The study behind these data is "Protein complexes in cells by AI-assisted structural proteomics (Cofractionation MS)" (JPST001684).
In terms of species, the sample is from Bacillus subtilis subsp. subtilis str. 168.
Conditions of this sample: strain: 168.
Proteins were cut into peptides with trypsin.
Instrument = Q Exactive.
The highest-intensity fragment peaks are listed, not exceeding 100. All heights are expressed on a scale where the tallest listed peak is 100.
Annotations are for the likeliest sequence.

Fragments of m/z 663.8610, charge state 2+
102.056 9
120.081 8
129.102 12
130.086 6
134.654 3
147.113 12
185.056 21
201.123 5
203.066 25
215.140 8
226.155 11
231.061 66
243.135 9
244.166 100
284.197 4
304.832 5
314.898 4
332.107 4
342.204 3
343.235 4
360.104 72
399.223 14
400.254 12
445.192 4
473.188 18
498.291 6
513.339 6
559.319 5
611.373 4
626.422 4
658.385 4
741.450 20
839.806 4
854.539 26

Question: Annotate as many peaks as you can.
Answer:
y(2): 244.17
b(3): 360.10
b(2): 231.06
y(8): 854.54
a(2): 203.07
y(7): 741.45
b(4): 473.19
internal DILG: 399.22
y(4): 400.25
y(1)-H2O: 129.10
y(1): 147.11
y(2)-H2O: 226.16
immonium E: 102.06
internal EL: 243.14
internal EL-CO: 215.14
y(5): 513.34
y(1)-NH3: 130.09
y(6): 626.42
internal ILG: 284.20
y(3): 343.24
a(3): 332.11
a(4): 445.19
internal LLD: 342.20

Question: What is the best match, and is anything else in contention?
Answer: DDELLDILGVPK (99%)

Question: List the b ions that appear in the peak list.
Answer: b2, b3 and b4.